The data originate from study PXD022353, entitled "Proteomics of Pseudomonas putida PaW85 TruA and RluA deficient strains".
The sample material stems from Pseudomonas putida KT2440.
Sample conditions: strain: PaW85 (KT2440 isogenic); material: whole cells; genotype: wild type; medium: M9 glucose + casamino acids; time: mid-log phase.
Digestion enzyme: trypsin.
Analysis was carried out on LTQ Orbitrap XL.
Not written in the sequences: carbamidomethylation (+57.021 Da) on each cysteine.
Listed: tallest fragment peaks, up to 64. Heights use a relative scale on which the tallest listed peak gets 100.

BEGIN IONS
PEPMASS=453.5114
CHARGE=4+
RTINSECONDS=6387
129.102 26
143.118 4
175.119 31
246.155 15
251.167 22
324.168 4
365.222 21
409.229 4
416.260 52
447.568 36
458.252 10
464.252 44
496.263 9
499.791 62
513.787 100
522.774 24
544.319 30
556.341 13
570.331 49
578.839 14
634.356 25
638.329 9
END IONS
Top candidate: VTRRDELGVLQQGIAR
Posterior probability: 45%
Also possible: VTRRDEIGVLQQGIAR 45%
Leucine and isoleucine cannot be told apart here.
Measured neutral mass: 1810.016 Da
Peaks accounted for for the leading candidate: y1 = 175.119 | y2 = 246.155 | y4 = 416.260 | b8^2 = 464.252 | b9^2 = 513.787 | y5 = 544.319 | b10^2 = 570.331 | b11^2 = 634.356